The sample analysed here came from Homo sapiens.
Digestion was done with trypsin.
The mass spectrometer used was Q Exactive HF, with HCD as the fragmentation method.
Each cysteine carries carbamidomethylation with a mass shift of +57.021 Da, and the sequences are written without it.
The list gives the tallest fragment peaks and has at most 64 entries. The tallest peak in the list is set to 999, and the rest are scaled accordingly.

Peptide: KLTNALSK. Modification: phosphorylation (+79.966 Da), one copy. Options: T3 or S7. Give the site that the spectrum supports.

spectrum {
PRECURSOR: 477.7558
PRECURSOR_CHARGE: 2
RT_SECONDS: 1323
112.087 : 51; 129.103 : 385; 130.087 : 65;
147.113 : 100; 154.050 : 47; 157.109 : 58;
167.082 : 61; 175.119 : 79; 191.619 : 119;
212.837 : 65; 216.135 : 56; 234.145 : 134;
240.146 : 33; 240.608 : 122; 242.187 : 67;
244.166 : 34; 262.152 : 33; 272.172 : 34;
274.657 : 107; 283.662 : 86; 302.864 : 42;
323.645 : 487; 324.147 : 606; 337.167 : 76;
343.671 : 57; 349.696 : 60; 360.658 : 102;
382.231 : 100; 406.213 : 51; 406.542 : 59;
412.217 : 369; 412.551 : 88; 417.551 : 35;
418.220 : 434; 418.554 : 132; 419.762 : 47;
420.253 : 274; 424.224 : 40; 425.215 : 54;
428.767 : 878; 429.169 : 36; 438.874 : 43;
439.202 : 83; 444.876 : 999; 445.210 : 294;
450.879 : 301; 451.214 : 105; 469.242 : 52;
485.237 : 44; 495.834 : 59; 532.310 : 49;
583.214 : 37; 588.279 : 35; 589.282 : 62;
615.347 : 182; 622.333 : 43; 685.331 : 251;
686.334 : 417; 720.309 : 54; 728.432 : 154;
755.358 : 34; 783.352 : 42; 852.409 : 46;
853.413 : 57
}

Compatible with y2 at 234.145 and y5 at 532.310: T3. Not compatible: S7. Site = T3; peptide = KLT(ph)NALSK.

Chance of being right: 98%
Ions assigned:
428.767,precursor-H3PO4(2+)
129.103,y1-H2O
615.347,y6-H3PO4
728.432,y7-H3PO4
234.145,y2
147.113,y1
242.187,b2
130.087,y1-NH3
216.135,y2-H2O
469.242,precursor-NH3(2+)
532.310,y5